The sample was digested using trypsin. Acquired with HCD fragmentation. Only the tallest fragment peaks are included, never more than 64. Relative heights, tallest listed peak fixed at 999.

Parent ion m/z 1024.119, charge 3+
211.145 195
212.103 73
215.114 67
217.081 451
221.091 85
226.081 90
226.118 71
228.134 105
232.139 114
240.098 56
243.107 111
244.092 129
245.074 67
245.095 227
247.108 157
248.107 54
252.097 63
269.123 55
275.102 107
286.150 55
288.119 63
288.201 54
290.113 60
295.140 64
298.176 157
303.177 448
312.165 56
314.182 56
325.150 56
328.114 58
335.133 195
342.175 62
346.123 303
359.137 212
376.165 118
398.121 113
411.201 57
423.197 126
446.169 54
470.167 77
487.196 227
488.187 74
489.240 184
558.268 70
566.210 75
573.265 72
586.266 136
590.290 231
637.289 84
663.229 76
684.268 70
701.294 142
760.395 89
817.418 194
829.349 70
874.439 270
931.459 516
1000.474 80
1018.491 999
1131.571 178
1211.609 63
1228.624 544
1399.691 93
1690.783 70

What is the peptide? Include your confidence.
TDEYGNPM(+15.99)NQVDQYGNPISGGGGLTGEAGR, 99%

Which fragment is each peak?
232.139	y2
303.177	y3
489.240	y5
590.290	y6
760.395	y8
817.418	y9
874.439	y10
931.459	y11
1018.491	y12
1131.571	y13
1228.624	y14
1399.691	y16
217.081	b2
346.123	b3
566.210	b5
215.114	y2-17
286.150	y3-17
573.265	y6-17
1000.474	y12-18
1211.609	y14-17
328.114	b3-18
663.229	b6-17
211.145	PI internal
212.103	NP internal
221.091	YG internal
228.134	QV internal
243.107	NQ internal
244.092	DQ internal
245.095	PM(+15.99) internal
269.123	GNP internal
288.119	TGE internal
298.176	PIS internal
335.133	YGN internal
342.175	NQV internal
359.137	NPM(+15.99) internal
487.196	PM(+15.99)NQ internal
586.266	PM(+15.99)NQV internal
701.294	PM(+15.99)NQVD internal

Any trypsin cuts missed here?
No.